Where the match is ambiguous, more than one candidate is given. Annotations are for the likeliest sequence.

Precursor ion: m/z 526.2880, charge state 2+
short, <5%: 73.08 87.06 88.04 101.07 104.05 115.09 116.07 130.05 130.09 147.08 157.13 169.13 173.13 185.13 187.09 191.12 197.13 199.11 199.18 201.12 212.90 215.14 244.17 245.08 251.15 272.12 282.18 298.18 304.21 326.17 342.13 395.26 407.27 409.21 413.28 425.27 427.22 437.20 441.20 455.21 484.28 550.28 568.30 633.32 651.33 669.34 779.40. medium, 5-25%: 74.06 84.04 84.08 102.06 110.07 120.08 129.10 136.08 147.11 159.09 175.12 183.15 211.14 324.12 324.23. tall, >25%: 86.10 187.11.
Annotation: 187.11 [y2], 484.28 [y5], 245.08 [b2], 342.13 [b3], 455.21 [b4], 568.30 [b5], 669.34 [b6], 324.12 [b3-H2O], 437.20 [b4-H2O], 651.33 [b6-H2O], 102.06 [a1], 427.22 [a4], 169.13 [int. PV-CO], 183.15 [int. PL-CO], 197.13 [int. PV], 199.11 [int. TP], 211.14 [int. PL], 215.14 [int. LT], 298.18 [int. TPV], 324.23 [int. PLL], 326.17 [int. DPL], 425.27 [int. PLLT], 74.06 [T immonium], 84.04 [E-H2O immonium], 86.10 [L/I immonium], 88.04 [D immonium]
Top hit: EDPLLTPVPA (99%)
Mods: none
Formula: C48H78N10O16
Mass error: +1.6 ppm
Matched intensity: 63%
Bonds covered: 6 of 9
Measured neutral mass: 1050.561 Da
Termini: one end was not made by the enzyme
Residues the ladder does not order: E1-D2, P7-V8, P9-A10

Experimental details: Species in the dataset: Callithrix jacchus and Mus musculus. Conditions of this sample: health: normal; time: adult; extract: postsynaptic density fraction. Enzyme: trypsin. Acquisition details: instrument Q Exactive HF-X, fragmentation HCD.